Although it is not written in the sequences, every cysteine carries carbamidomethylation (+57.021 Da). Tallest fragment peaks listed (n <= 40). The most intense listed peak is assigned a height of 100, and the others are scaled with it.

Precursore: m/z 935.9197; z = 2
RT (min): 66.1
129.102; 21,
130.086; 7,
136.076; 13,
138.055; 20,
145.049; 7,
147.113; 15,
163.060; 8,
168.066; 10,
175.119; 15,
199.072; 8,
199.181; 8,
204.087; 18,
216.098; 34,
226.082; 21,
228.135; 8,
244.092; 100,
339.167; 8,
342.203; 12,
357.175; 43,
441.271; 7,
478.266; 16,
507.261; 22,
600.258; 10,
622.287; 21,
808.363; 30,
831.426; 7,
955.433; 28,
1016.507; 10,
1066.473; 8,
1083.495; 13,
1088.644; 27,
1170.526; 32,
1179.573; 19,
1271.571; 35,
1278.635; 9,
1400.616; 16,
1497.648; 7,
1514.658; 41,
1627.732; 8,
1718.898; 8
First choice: NEINETSQFWDCTVK
Confidence in the match: secure
Lower-ranked matches: -
Chemical formula: C80H119N21O29S
Calculated monoisotopic mass: 1869.8203 Da
Order taken from the database: N1-E2, C12-V14
Explained peaks: y1 +K (147.113), y4 +CTV (507.261), y5 +D (622.287), y6 +W (808.363), y7 +F (955.433), y8 +Q (1083.495), y9 +S (1170.526), y10 +T (1271.571), y11 +E (1400.616), y12 +N (1514.658), y13 +I (1627.732), b2 +NE (244.092), b3 +I (357.175), b5 +NE (600.258), y1-H2O (129.102), y1-NH3 (130.086), y8-NH3 (1066.473), b2-H2O (226.082), b3-H2O (339.167), a2 (216.098), internal-IN (228.135)

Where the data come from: The analysed material came from Nasonia vitripennis. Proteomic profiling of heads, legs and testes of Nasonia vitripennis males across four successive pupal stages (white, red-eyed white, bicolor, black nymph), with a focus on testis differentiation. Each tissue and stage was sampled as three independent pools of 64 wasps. The digesting enzyme was trypsin. Measured on Q Exactive HF.